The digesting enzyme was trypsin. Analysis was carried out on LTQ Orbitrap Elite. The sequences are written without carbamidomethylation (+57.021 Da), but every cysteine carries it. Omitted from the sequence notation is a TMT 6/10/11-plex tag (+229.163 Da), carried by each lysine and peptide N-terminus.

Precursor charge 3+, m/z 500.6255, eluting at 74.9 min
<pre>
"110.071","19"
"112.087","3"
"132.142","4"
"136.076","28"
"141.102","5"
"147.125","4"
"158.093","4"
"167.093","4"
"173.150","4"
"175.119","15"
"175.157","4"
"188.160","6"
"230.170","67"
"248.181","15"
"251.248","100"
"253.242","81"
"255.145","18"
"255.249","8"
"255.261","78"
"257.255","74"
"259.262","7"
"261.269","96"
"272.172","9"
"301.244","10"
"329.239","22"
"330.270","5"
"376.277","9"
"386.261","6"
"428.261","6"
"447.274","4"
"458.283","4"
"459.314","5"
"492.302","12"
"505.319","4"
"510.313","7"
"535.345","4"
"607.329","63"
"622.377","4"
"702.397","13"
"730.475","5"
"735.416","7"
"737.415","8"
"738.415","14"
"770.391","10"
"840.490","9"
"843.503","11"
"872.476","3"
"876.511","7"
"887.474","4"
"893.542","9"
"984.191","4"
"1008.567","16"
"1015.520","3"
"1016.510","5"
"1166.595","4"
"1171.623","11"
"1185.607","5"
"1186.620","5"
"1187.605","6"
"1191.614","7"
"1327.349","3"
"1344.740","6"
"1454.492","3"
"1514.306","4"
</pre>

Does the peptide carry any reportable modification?
Yes. Modification(s): deamidation on N3.

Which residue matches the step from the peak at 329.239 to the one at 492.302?
gap=163.063; residue=tyrosine (Y); residue mass=163.063

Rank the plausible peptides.
- VYN(deam)YTKPR: confident

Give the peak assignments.
112.087 imm(R-NH3), 136.076 imm(Y), 158.093 y1-NH3, 175.119 y1, 230.170 intact tag, 255.145 y2-NH3, 272.172 y2, 301.244 a1, 329.239 b1, 447.274 y5^2, 492.302 b2, 607.329 b3, 622.377 internal YTK, 730.475 y4, 770.391 b4, 876.511 y5-NH3, 893.542 y5, 1008.567 y6, 1171.623 y7

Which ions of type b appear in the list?
b1, b2, b3 and b4.